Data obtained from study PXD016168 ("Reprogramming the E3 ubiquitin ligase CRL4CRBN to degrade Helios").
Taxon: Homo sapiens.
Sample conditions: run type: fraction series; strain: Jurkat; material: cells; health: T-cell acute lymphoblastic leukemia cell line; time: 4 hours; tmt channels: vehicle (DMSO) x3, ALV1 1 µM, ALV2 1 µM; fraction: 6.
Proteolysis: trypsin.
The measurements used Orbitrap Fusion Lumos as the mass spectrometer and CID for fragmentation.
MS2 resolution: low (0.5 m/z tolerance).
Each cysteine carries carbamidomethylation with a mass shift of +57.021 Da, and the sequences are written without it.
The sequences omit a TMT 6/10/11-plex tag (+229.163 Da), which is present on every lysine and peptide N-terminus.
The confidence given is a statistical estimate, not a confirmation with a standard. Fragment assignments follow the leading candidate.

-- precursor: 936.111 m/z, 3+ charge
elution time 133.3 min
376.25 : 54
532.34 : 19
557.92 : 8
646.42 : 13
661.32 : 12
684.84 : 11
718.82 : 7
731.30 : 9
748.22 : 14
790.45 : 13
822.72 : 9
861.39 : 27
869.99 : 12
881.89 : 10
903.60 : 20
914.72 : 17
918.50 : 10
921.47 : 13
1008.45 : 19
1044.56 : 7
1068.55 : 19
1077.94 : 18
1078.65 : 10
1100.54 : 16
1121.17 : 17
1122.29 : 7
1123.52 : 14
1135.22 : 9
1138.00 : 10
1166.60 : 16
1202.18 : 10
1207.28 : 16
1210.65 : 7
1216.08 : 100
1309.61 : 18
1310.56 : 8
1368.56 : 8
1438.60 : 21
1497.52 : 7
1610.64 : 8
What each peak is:
* 376.25 = y1
* 532.34 = y3
* 661.32 = y4
* 790.45 = y5
* 921.47 = y6
* 1068.55 = y7
* 1368.56 = y11
* 684.84 = y11^2
* 1497.52 = y12
* 861.39 = b6
* 1008.45 = b7
* 1123.52 = b8
* 1210.65 = b9
* 1309.61 = b10
* 1438.60 = b11
* 1610.64 = b13
* 869.99 = b15^2
* 1138.00 = b19^2
* 1166.60 = b20^2
* 1216.08 = b21^2
* 731.30 = b5-17
* 1207.28 = b21-18^2
* 748.22 = b5 or b12^2
* 1310.56 = b10 iso1
Assignment: NSESTLFDSVEGDGAM[Oxidation]MEEGVK - probable; NSESTLFDSVEGDGAMM[Oxidation]EEGVK - outside chance
Too few site-determining ions to place the modification firmly.
PTMs: oxidation on M16
Formula: C111[13C]8H190N26[15N]2O45S2
Calculated mass: 2805.3090 Da
Explained intensity: 71%
Source protein: Transcription termination factor 1 (TTF1, Q15361)
Location: 413-434
Taxon: Homo sapiens
Precursor neutral mass: 2805.311 Da